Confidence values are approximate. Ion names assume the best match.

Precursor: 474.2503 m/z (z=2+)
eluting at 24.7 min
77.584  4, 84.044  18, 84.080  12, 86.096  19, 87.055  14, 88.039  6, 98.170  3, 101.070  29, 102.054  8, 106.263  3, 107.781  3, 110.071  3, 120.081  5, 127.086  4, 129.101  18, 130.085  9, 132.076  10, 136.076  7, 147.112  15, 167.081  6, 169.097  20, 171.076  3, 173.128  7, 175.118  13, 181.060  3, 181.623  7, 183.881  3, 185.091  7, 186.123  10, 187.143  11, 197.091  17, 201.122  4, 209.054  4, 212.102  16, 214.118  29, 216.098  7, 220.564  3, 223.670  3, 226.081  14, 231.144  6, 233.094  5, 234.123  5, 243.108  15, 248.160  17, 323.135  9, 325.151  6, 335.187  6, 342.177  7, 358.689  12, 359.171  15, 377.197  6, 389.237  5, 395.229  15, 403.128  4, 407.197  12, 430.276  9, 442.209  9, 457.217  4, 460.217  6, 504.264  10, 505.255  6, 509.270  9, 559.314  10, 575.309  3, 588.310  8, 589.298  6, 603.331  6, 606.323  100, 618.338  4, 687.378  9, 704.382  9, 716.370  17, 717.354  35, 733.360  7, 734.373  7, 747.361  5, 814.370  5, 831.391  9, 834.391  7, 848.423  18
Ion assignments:
84.04,Imm-Q-NH3
84.08,Imm-K-NH3
87.06,Imm-N
101.07,Imm-Q
120.08,Imm-F
129.10,y1-H2O
130.09,y1-NH3
147.11,y1
186.12,a2
197.09,b2-NH3
212.10,internal PN
214.12,b2
243.11,internal NQ
248.16,y2
325.15,b3-NH3
342.18,b3
358.69,y6-H2O^2
359.17,internal PNF
395.23,y3
460.22,internal PNFT
509.27,y4
588.31,y5-H2O
589.30,y5-NH3
606.32,y5
716.37,y6-H2O
717.35,y6-NH3
734.37,y6
831.39,y7-NH3
848.42,y7
Putative peptide: VNQPNFTK, 99%
Formula: C42H66N12O13
Calculated mass: 946.4872 Da
Precursor error: -1.2 ppm
Intensity explained: 59%
Source protein: Probable elongation factor 1-gamma 1 (At1g09640, O04487)
Position in protein: 194-201
Protein's organism: Arabidopsis thaliana
Observed mass: 946.486 Da
Specificity: one end was not made by the enzyme
Order not shown by the fragments: none

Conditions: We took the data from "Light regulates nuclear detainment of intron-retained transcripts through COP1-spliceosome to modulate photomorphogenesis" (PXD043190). The material is from Arabidopsis thaliana. The sample: genotype: DCS1 overexpression (YFP tag); treatment: immunoprecipitation bait DCS1 (YFP tag). Proteolytic enzyme: trypsin. The instrument in this experiment was Orbitrap Fusion; ions were fragmented by HCD.